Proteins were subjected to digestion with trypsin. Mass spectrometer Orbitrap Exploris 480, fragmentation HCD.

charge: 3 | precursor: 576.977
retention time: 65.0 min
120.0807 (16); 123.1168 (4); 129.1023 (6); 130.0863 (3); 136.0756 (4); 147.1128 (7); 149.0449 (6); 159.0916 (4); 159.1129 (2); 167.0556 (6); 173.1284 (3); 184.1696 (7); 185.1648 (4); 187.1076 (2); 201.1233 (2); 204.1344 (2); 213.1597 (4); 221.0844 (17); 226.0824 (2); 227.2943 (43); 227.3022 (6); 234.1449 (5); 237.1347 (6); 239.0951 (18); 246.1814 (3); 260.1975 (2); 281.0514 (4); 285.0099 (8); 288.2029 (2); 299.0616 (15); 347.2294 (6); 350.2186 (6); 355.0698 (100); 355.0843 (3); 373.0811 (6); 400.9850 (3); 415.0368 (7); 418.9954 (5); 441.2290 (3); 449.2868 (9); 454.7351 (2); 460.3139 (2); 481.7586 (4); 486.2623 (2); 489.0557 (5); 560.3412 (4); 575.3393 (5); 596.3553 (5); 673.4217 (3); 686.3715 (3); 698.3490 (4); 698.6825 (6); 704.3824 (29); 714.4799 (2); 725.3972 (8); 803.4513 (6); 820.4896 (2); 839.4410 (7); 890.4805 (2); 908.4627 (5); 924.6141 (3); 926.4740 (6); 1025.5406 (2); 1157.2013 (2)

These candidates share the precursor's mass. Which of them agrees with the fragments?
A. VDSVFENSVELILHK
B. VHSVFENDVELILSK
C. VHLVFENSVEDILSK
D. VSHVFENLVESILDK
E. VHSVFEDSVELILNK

It's C: VHLVFENSVEDILSK. Compare the matched b and y ions: 1 for A, 5 for B, 16 for C, 7 for D and 2 for E.

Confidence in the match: 99%
Peak assignments: 120.0807 = immonium F, 129.1023 = y1-H2O, 130.0863 = y1-NH3, 147.1128 = y1, 234.1449 = y2, 237.1347 = b2, 347.2294 = y3, 350.2186 = b3, 449.2868 = b4, 454.7351 = b8-H2O^2, 460.3139 = y4, 575.3393 = y5, 596.3553 = b5, 686.3715 = y6-H2O, 704.3824 = y6, 725.3972 = b6, 803.4513 = y7, 839.4410 = b7, 890.4805 = y8, 908.4627 = b8-H2O, 926.4740 = b8, 1025.5406 = b9